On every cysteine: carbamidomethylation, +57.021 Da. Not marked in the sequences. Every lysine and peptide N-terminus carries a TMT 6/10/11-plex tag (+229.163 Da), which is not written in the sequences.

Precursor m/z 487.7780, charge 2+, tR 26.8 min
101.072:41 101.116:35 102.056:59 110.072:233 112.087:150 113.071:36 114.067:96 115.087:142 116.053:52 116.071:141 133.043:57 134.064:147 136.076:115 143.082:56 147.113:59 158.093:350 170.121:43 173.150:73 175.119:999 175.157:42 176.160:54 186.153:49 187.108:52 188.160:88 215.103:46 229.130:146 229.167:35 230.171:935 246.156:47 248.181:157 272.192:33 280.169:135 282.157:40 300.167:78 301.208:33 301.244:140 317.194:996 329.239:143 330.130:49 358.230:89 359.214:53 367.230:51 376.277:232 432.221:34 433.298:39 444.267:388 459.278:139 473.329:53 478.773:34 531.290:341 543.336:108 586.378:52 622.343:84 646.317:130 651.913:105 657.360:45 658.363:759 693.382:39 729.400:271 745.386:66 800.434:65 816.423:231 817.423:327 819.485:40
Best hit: VDVDAAR, probability 99%
Calculated mass: 973.5395 Da
Share of listed intensity explained: 65%
Protein: Thioredoxin (LOC100692805, I3K547)
Position in protein: 59-65
Species: Oreochromis niloticus
Neutral mass: 973.541 Da
Stretches of unproven order: none
Assignments:
- immonium R-NH3, 112.087
- int(AA-CO), 115.087
- int(AA), 143.082
- y1-NH3, 158.093
- y1, 175.119
- int(DV-CO), 187.108
- int(DV), 215.103
- y2-NH3, 229.130
- tag ion, 230.171
- y2, 246.156
- y3-NH3, 300.167
- a1, 301.244
- y3, 317.194
- b1, 329.239
- int(DVD), 330.130
- y4, 432.221
- b2, 444.267
- precursor-H2O^2+, 478.773
- y5, 531.290
- b3, 543.336
- y6, 646.317
- b4, 658.363
- b5, 729.400
- b6, 800.434

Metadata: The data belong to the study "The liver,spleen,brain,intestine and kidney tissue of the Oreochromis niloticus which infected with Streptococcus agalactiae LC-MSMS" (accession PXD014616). Taxon: Oreochromis niloticus niloticus. The sample: fraction: 5. Proteins were digested with trypsin. Spectra from Q Exactive, fragmentation method HCD.